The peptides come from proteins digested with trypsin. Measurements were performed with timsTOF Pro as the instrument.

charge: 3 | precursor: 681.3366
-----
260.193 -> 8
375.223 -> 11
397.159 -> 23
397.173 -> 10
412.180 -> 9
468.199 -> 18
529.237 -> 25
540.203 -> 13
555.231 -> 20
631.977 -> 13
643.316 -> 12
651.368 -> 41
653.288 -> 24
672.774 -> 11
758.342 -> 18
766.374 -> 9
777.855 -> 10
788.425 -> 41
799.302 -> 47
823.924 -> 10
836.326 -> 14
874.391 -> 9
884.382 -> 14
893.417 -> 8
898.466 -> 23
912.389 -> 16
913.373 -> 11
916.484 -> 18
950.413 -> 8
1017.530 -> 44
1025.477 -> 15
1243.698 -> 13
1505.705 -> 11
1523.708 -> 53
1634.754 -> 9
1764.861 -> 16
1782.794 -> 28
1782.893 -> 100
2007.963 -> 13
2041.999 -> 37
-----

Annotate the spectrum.
* 260.193 = y2
* 375.223 = y3
* 651.368 = y5
* 788.425 = y6
* 916.484 = y7
* 1017.530 = y8
* 1243.698 = y10
* 1782.893 = y15
* 397.159 = b3
* 468.199 = b4
* 555.231 = b5
* 799.302 = b7
* 912.389 = b8
* 1025.477 = b9
* 777.855 = b13 2+
* 1782.794 = b15
* 898.466 = y7-H2O
* 884.382 = a8
* 2041.999 = parent
* 529.237 = int(HYLD)

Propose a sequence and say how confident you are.
MQHASEDLLTQHYLDLK
Confidence in the match: 0.99
Alternative assignments: none close

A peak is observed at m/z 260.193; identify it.
That's y2 at m/z 260.193, in other words the last 2 residues (LK), charge 1+.

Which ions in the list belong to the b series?
b3, b4, b5, b7, b8, b9, b13 and b15.

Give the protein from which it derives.
Nucleoside diphosphate kinase (LOC118494278, A0A8C9XU58, Sander lucioperca), residues 41 to 57.